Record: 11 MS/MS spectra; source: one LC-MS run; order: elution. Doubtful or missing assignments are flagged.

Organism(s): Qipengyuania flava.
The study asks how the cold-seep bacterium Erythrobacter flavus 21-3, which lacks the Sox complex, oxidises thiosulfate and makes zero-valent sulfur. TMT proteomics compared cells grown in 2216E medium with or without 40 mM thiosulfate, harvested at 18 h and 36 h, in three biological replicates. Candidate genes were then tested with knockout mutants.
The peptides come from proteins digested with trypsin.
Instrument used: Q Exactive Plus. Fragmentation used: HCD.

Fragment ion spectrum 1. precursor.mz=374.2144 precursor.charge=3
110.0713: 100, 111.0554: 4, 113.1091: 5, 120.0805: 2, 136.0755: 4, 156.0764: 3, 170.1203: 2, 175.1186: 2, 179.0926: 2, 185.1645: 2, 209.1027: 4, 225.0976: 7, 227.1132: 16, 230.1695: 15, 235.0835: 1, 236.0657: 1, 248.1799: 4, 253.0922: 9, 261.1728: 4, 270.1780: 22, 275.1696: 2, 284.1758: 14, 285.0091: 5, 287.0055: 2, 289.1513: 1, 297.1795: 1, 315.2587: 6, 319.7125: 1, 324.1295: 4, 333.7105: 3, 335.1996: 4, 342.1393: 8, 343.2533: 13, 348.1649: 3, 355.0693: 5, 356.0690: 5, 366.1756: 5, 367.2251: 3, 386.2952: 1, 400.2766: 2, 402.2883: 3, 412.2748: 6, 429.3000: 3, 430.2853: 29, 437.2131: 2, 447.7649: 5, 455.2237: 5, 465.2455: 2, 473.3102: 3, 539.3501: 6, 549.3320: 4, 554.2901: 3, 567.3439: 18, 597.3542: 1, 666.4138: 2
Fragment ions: 227.1132 y2 +HA | 342.1393 y3 +D | 455.2237 y4 +I | 554.2901 y5 +V | 343.2533 b1 +(tmt)-I | 430.2853 b2 +S | 567.3439 b3 +H | 284.1758 b3 2+ | 666.4138 b4 +V | 333.7105 b4 2+ | 447.7649 b6 2+ +ID | 209.1027 y2-H2O | 324.1295 y3-H2O | 437.2131 y4-H2O | 412.2748 b2-H2O | 549.3320 b3-H2O | 275.1696 b3-H2O 2+ | 315.2587 a1 | 402.2883 a2 | 539.3501 a3 | 225.0976 internal-SH | 253.0922 internal-DH | 366.1756 internal-IDH | 465.2455 internal-HVID | 110.0713 immonium H | 230.1695 whole tag
Assignment: (tmt)-ISHVIDHA - confident, 99%
Chemical formula: C47[13C]4H82N13[15N]O14 | Mass error: -2.3 ppm | Matched intensity: 74%

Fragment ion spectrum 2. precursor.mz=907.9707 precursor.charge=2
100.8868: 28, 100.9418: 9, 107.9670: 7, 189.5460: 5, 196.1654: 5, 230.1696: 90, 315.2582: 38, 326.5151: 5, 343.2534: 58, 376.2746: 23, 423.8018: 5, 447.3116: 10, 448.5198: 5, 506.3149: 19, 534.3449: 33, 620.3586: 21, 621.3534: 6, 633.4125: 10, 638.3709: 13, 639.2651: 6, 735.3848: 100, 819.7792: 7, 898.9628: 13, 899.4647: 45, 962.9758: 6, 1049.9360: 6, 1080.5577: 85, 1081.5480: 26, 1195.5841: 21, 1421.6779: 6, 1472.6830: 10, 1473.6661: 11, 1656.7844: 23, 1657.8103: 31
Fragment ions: 376.2746 y1 +K(tmt) | 447.3116 y2 +A | 534.3449 y3 +S | 633.4125 y4 +V | 1080.5577 y8 | 1195.5841 y9 +N(deam) | 1472.6830 y11 +YN | 343.2534 b1 +(tmt)-L | 506.3149 b2 +Y | 620.3586 b3 +N | 735.3848 b4 +N(deam) | 315.2582 a1 | 898.9628 precursor-H2O 2+ | 230.1696 whole tag
Assignment: (tmt)-LYNN(deam)GETC(cam)VSAK(tmt) - possible, 50%; else (tmt)-IYNN(deam)GETC(cam)VSAK(tmt) - possible, 50%

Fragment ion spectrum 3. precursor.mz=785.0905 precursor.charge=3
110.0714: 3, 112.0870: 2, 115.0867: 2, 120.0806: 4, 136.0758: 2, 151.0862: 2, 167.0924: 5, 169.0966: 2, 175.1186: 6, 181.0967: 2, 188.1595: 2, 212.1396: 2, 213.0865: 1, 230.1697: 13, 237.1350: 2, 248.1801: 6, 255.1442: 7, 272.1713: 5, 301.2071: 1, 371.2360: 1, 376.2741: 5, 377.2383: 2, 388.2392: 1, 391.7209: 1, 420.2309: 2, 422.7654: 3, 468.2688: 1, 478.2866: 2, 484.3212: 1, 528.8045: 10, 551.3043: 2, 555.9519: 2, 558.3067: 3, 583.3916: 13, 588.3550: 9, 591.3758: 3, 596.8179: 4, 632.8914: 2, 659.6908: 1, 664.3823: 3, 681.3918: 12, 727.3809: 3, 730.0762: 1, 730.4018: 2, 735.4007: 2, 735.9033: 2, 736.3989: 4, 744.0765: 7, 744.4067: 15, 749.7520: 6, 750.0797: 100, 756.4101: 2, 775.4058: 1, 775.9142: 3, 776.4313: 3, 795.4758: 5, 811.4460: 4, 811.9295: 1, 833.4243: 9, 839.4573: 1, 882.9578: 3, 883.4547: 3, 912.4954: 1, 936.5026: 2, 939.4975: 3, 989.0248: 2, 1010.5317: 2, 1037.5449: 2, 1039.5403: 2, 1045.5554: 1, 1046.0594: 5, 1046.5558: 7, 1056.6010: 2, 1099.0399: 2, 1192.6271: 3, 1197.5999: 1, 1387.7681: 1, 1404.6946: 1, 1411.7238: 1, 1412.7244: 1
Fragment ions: 175.1186 y1 +R | 272.1713 y2 +P | 371.2360 y3 +V | 484.3212 y4 +I | 583.3916 y5 +V | 795.4758 y7 +PD | 833.4243 y15 2+ | 989.0248 y18 2+ +TLP | 377.2383 b1 +(tmt)-F | 478.2866 b2 +T | 591.3758 b3 +L | 422.7654 b5 2+ +PR | 1056.6010 b7 +PD | 528.8045 b7 2+ | 255.1442 y2-NH3 | 681.3918 y6-NH3 | 112.0870 immonium R-NH3 | 120.0806 immonium F | 230.1697 whole tag
Assignment: (tmt)-FTLPRPDGAE(cam)GMPDVIVPR - possible, 55%; else (tmt)-FTLPRPDGAEGM(cam)PDVIVPR - unlikely, 15%; else something else - unlikely, 30%

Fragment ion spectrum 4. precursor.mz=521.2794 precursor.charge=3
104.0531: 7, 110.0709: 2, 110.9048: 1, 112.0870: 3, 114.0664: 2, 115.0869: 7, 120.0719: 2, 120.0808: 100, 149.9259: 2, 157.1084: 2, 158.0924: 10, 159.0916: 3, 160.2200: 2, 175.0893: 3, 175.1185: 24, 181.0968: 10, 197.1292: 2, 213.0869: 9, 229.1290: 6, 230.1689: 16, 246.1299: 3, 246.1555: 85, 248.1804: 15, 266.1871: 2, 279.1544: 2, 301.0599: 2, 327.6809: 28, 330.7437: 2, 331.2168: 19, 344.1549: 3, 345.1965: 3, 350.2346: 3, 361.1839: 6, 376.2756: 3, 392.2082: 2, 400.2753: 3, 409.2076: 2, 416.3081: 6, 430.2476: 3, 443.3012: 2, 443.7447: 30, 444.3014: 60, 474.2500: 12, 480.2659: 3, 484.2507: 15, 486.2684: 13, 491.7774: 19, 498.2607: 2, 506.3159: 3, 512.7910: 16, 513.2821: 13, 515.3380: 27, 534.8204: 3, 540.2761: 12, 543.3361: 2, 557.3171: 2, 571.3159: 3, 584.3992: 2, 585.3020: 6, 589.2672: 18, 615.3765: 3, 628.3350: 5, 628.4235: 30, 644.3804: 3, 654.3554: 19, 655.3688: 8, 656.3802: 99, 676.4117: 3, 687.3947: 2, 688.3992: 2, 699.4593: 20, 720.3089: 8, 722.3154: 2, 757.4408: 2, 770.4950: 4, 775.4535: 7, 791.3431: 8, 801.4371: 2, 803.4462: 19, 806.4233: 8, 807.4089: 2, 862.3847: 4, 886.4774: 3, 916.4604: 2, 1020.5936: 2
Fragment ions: 175.1185 y1 +R | 589.2672 y5 | 720.3089 y6 +M | 791.3431 y7 +A | 862.3847 y8 +A | 331.2168 b1 +(tmt)-T | 444.3014 b2 +L | 515.3380 b3 +A | 628.4235 b4 +L | 699.4593 b5 +A | 770.4950 b6 +A | 157.1084 y1-H2O | 158.0924 y1-NH3 | 416.3081 a2 | 104.0531 immonium M | 112.0870 immonium R-NH3 | 230.1689 whole tag
Assignment: (tmt)-TLALAAAMDNQGR picked at isotope +1 - probable, 90%
Chemical formula: C62[13C]4H114N19[15N]O21S | Matched intensity: 29%

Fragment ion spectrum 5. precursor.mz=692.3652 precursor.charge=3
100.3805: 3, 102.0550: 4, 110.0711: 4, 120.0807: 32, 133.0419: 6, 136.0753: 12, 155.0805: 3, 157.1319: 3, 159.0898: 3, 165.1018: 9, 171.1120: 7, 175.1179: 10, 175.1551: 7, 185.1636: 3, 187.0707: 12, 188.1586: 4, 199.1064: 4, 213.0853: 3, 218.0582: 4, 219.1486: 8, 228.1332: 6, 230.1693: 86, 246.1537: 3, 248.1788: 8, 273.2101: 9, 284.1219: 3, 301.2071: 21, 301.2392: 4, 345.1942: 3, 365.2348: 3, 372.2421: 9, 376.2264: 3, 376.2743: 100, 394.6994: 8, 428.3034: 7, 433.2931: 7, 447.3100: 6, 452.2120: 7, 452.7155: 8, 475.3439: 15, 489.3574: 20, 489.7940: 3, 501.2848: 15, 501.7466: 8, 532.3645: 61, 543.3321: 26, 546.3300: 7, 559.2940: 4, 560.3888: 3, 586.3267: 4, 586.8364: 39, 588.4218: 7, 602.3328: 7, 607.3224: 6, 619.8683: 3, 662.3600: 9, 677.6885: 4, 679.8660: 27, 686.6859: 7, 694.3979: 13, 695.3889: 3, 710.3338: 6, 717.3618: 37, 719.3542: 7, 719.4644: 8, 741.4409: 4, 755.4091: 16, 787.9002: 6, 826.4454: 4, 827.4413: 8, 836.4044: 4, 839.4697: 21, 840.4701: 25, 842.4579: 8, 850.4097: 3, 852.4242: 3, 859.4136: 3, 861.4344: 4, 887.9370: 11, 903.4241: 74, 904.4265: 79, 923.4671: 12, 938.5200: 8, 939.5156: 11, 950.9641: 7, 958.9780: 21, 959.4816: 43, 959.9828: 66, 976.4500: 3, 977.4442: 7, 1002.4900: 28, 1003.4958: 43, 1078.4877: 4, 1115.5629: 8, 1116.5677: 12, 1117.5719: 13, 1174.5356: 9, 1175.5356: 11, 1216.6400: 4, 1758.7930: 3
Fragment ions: no ion series assigned
Assignment: unknown

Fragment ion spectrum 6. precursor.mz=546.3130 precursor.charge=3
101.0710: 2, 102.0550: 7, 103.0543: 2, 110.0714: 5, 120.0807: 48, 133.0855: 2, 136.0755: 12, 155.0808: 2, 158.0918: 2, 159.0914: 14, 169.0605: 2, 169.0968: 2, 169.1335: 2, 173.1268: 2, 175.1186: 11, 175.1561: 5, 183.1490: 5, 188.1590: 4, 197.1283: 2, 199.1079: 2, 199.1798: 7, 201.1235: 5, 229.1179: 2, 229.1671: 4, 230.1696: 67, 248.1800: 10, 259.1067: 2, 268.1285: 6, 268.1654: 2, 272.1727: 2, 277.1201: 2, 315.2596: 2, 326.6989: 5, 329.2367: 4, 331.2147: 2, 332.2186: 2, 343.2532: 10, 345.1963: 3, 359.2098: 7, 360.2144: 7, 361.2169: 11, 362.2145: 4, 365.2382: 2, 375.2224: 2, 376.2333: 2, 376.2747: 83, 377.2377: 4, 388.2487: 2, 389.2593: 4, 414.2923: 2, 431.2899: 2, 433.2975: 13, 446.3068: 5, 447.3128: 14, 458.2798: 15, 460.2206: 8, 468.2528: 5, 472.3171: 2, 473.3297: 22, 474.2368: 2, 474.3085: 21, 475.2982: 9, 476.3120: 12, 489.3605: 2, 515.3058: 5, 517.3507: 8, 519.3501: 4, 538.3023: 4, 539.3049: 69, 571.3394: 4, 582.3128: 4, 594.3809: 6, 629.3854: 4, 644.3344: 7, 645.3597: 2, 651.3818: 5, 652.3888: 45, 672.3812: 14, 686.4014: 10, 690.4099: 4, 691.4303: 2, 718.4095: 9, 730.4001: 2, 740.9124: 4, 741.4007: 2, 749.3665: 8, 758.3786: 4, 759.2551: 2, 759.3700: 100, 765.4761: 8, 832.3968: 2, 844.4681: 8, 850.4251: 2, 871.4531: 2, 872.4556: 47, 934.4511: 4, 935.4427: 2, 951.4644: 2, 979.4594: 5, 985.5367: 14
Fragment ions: 376.2747 y1 +K(tmt) | 539.3049 y2 +M(diox) | 652.3888 y3 +I | 326.6989 y3 2+ | 765.4761 y4 +L | 343.2532 b1 +(tmt)-L | 458.2798 b2 +D | 515.3058 b3 +G | 759.3700 b5 +ED | 872.4556 b6 +L | 985.5367 b7 +L | 315.2596 a1 | 201.1235 internal-DL-CO | 229.1179 internal-DL | 277.1201 internal-IM(diox) | 102.0550 immonium E | 230.1696 whole tag
Assignment: (tmt)-LDGEDLLIM(diox)K(tmt) - probable, 90%
Chemical formula: C66[13C]8H127N13[15N]2O23S | Mass error: +0.8 ppm | Matched intensity: 51% | Source protein: Co-chaperonin GroES (groES1, A0A222ESP0)

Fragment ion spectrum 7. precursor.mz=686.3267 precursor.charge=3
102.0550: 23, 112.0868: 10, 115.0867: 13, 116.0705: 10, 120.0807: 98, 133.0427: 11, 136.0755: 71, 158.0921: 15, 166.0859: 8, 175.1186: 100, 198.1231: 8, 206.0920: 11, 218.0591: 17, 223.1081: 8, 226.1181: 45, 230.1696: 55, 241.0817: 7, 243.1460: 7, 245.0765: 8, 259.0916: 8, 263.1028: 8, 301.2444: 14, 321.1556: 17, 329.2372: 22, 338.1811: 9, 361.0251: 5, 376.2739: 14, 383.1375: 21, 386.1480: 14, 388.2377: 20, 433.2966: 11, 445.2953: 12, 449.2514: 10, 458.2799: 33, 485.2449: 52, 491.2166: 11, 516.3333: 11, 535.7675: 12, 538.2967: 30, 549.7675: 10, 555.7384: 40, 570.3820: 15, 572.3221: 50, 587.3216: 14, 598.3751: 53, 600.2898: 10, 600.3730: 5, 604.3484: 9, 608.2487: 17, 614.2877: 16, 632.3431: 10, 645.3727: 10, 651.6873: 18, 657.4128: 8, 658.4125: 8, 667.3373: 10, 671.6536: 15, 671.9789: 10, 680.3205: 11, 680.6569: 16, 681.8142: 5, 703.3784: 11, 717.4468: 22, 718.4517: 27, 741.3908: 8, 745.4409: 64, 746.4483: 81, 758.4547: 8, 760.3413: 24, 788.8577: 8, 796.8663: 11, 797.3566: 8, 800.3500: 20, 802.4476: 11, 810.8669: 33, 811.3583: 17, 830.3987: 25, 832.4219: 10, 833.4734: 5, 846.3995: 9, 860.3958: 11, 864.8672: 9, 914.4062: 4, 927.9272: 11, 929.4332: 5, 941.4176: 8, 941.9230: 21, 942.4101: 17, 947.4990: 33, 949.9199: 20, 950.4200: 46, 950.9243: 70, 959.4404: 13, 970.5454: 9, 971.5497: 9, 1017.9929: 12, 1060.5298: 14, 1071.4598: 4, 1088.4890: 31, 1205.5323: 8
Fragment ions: 175.1186 y1 +R | 338.1811 y2 +Y | 538.2967 y4 +TV | 667.3373 y5 +E | 830.3987 y6 +Y | 959.4404 y7 +E | 1088.4890 y8 +E | 800.3500 y12 2+ | 864.8672 y13 2+ +E | 329.2372 b1 +(tmt)-V | 458.2799 b2 +E | 572.3221 b3 +N | 158.0921 y1-NH3 | 321.1556 y2-NH3 | 942.4101 y7-NH3 | 1071.4598 y8-NH3 | 301.2444 a1 | 680.3205 precursor-H2O 3+ | 680.6569 precursor-NH3 3+ | 102.0550 immonium E | 112.0868 immonium R-NH3 | 120.0807 immonium F | 136.0755 immonium Y | 230.1696 whole tag
Assignment: (tmt)-VENLFDEEYETVYR, carrying a sodium ion in place of a proton (+21.982 Da) at an undetermined site - probable, 90%
Source protein: TonB-dependent receptor (D0Y83_00290, A0A5P6N7C1)

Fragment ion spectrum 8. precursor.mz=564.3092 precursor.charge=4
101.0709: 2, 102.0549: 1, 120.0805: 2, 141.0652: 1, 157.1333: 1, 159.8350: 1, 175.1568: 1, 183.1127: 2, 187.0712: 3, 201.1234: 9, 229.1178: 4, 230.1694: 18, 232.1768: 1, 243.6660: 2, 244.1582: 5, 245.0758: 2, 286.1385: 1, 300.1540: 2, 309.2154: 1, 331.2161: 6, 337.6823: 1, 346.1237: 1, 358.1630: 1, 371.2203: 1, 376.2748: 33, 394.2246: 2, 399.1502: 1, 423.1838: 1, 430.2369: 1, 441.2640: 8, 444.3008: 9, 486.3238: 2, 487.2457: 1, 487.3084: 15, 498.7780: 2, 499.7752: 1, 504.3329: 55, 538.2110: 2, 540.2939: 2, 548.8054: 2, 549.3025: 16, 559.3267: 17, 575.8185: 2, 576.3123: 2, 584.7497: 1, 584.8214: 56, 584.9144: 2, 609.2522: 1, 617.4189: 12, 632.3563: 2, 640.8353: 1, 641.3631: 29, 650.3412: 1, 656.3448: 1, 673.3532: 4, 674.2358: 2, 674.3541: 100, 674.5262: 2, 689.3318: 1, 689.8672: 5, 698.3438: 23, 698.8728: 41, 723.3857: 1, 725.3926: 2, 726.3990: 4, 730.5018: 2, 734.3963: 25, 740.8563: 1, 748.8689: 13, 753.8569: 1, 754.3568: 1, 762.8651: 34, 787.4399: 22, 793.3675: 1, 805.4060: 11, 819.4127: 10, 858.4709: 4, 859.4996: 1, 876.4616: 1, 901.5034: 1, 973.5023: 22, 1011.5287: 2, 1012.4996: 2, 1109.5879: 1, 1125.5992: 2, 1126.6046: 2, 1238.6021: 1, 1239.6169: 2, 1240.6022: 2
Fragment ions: 376.2748 y1 +K(tmt) | 504.3329 y2 +Q | 617.4189 y3 +I | 309.2154 y3 2+ | 730.5018 y4 +L | 498.7780 y6 2+ +D(na)E | 549.3025 y7 2+ +T | 584.8214 y8 2+ +A | 641.3631 y9 2+ +L | 698.8728 y10 2+ +D | 734.3963 y11 2+ +A | 331.2161 b1 +(tmt)-T | 444.3008 b2 +L | 559.3267 b3 +D | 674.3541 b4 +D | 787.4399 b5 +L | 858.4709 b6 +A | 973.5023 b7 +D | 486.3238 y2-H2O | 487.3084 y2-NH3 | 244.1582 y2-NH3 2+ | 540.2939 y7-H2O 2+ | 575.8185 y8-H2O 2+ | 576.3123 y8-NH3 2+ | 632.3563 y9-H2O 2+ | 689.8672 y10-H2O 2+ | 725.3926 y11-H2O 2+ | 656.3448 b4-H2O | 187.0712 internal-AD | 201.1234 internal-LD-CO | 229.1178 internal-LD | 300.1540 internal-DLA | 423.1838 internal-LATD(na) | 101.0709 immonium Q | 102.0549 immonium E | 230.1694 whole tag
Assignment: (tmt)-TLDDLADLATDELIQK(tmt) plus a sodium ion in place of a proton (+21.982 Da), site not determined - probable, 90%
Source protein: Transcription termination/antitermination protein NusA (nusA, A0A5P6NGH8)

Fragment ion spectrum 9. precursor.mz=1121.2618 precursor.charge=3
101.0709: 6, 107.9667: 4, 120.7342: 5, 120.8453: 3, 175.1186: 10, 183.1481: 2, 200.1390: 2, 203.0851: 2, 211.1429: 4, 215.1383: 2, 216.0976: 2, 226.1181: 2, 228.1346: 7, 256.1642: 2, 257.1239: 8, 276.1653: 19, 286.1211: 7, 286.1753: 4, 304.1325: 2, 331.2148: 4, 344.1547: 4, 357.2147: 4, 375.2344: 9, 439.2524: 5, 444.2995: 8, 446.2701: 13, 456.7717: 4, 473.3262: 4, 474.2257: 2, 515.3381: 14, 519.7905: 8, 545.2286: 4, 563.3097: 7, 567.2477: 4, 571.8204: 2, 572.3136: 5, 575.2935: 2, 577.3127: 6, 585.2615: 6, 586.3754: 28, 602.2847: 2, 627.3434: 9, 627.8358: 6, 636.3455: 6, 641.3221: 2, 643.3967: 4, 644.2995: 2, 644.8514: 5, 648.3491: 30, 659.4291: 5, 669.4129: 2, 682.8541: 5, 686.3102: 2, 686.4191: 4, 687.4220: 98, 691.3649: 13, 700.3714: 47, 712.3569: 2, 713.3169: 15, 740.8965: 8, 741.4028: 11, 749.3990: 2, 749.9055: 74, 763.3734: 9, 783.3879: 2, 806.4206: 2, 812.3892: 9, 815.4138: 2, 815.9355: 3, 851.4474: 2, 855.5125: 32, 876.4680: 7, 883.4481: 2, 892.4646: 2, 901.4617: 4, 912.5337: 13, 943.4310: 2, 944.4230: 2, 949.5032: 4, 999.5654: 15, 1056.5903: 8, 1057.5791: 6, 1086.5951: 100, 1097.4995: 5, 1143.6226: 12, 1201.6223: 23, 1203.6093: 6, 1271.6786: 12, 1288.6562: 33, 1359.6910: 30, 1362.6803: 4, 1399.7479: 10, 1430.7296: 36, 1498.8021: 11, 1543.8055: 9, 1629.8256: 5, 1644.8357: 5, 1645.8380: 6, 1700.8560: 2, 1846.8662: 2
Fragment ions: 175.1186 y1 +R | 276.1653 y2 +T | 375.2344 y3 +V | 446.2701 y4 +A | 577.3127 y5 +M | 648.3491 y6 +A | 763.3734 y7 +D | 1086.5951 y10 +PLL | 1201.6223 y11 +D | 1288.6562 y12 +S | 1359.6910 y13 +A | 1430.7296 y14 +A | 1543.8055 y15 +L | 331.2148 b1 +(tmt)-T | 444.2995 b2 +L | 515.3381 b3 +A | 586.3754 b4 +A | 687.4220 b5 +T | 855.5125 b7 +PA | 912.5337 b8 +G | 999.5654 b9 +S | 1056.5903 b10 +G | 1143.6226 b11 +S | 1271.6786 b12 +Q | 1399.7479 b13 +Q | 1498.8021 b14 +V | 1645.8380 b15 +M(ox) | 669.4129 b5-H2O | 659.4291 a5 | 183.1481 internal-PL-CO | 200.1390 internal-QV-CO | 203.0851 internal-AM | 211.1429 internal-PL | 215.1383 internal-TL | 216.0976 internal-SQ | 226.1181 internal-PAG | 228.1346 internal-QV | 256.1642 internal-LAA | 257.1239 internal-QQ | 286.1753 internal-ATL | 344.1547 internal-SQQ | 357.2147 internal-LAAT | 439.2524 internal-DPLL | 101.0709 immonium Q
Assignment: (tmt)-TLAATPAGSGSQQVM(ox)ATLAASDPLLDAMAVTR picked at isotope +1 - probable, 90%
Chemical formula: C139[13C]4H243N38[15N]O49S2 | Matched intensity: 65%

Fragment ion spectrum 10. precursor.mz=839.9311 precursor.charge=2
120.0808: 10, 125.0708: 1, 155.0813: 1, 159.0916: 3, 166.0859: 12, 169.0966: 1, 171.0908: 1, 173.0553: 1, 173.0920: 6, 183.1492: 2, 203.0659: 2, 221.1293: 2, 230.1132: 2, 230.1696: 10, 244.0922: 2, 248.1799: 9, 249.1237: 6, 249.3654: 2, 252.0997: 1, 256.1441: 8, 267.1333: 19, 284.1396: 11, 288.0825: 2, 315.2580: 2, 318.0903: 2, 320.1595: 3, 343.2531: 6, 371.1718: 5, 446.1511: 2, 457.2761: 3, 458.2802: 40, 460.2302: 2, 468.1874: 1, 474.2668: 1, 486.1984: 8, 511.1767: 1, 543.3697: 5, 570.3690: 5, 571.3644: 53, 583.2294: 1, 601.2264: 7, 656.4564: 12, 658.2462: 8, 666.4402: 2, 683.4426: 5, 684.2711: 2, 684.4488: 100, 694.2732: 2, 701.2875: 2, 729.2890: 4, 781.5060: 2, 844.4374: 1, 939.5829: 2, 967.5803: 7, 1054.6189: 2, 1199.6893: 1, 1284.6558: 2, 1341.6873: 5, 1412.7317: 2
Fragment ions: 166.0859 y1 +F | 267.1333 y2 +T | 343.2531 b1 +(tmt)-I | 458.2802 b2 +D | 571.3644 b3 +I | 684.4488 b4 +I | 781.5060 b5 +P | 967.5803 b6 +W | 1054.6189 b7 +S | 1284.6558 b9 +DD | 1341.6873 b10 +G | 1412.7317 b11 +A | 249.1237 y2-H2O | 320.1595 y3-H2O | 694.2732 y7-H2O | 666.4402 b4-H2O | 315.2580 a1 | 543.3697 a3 | 656.4564 a4 | 939.5829 a6 | 155.0813 internal-AT-H2O | 173.0553 internal-DG | 173.0920 internal-AT | 203.0659 internal-SD | 230.1132 internal-GAT | 244.0922 internal-DGA | 256.1441 internal-PW-CO | 284.1396 internal-PW | 288.0825 internal-DDG | 318.0903 internal-SDD | 371.1718 internal-PWS | 486.1984 internal-PWSD | 601.2264 internal-PWSDD | 658.2462 internal-PWSDDG | 120.0808 immonium F | 159.0916 immonium W | 230.1696 whole tag
Assignment: (tmt)-IDIIPWSDDGATF - confident, 99%
Chemical formula: C75[13C]4H116N15[15N]O24 | Mass error: +1.4 ppm | Matched intensity: 88% | Source protein: Transcription termination/antitermination protein NusA (nusA, A0A5P6NGH8)

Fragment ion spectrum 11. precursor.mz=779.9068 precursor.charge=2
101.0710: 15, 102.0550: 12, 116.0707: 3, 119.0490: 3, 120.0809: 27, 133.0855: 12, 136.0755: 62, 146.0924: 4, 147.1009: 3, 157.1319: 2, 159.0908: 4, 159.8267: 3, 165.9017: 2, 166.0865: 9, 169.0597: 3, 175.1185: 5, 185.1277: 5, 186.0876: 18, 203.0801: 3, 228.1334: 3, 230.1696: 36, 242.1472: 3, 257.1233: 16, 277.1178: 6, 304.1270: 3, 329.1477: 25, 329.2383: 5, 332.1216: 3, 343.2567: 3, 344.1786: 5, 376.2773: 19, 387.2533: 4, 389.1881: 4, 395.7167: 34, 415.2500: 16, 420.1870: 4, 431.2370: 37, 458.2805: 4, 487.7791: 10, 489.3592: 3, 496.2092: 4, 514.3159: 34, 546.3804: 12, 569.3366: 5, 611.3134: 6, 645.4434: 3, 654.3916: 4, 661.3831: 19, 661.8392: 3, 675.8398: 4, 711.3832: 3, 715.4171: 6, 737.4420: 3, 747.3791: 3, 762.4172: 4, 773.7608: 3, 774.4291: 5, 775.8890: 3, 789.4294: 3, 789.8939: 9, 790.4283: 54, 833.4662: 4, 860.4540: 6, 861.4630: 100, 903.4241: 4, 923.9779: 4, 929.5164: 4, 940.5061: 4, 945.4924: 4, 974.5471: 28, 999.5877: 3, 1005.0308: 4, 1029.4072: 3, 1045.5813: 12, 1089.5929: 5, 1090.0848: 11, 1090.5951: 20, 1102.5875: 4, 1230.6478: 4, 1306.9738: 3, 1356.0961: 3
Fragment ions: 166.0865 y1 +F | 329.1477 y2 +Y | 415.2500 b2 +(tmt)-NA | 514.3159 b3 +V | 661.3831 b4 +F | 790.4283 b5 +E | 861.4630 b6 +A | 974.5471 b7 +L | 1045.5813 b8 +A | 1230.6478 b10 +GQ | 387.2533 a2 | 833.4662 a6 | 157.1319 internal-AL-CO | 185.1277 internal-AL | 186.0876 internal-GQ | 242.1472 internal-LAG | 257.1233 internal-AGQ | 277.1178 internal-FE | 420.1870 internal-AGQY | 101.0710 immonium Q | 102.0550 immonium E | 120.0809 immonium F | 136.0755 immonium Y | 230.1696 whole tag
Assignment: (tmt)-NAVFEALAGQYF - confident, 99%
Chemical formula: C71[13C]4H108N15[15N]O20 | Mass error: -2.6 ppm | Matched intensity: 60%